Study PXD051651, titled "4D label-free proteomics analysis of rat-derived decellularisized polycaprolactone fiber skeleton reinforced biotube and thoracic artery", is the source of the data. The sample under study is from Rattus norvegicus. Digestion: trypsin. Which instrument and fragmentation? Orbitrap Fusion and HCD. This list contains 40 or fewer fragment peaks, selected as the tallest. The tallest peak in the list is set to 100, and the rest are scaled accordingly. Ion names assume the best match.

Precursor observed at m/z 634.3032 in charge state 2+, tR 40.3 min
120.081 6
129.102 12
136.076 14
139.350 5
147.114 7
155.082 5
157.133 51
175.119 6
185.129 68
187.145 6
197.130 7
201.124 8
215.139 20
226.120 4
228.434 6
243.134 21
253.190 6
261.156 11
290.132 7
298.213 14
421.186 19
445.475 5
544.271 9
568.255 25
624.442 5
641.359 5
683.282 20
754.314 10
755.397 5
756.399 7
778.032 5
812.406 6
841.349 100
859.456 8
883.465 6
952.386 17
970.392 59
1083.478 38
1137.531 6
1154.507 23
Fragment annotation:
* 147.114 = y1 +K
* 261.156 = y2 +N
* 421.186 = y3 +C(cam)
* 568.255 = y4 +F
* 683.282 = y5 +D
* 754.314 = y6 +A
* 841.349 = y7 +S
* 970.392 = y8 +E
* 1083.478 = y9 +L
* 1154.507 = y10 +A
* 185.129 = b2 +LA
* 298.213 = b3 +L
* 129.102 = y1-H2O
* 952.386 = y8-H2O
* 157.133 = a2
* 215.139 = internal LE-CO
* 243.134 = internal LE
* 120.081 = imm(F)
Candidate peptides: {"LALESADFC(cam)NK": 0.99}
Chemical formula: C54H86N14O19S
Calculated monoisotopic mass: 1266.5914 Da
Mass error: +0.3 ppm
Share of listed intensity explained: 79%
Neutral mass: 1266.592 Da
Order not shown by the fragments: none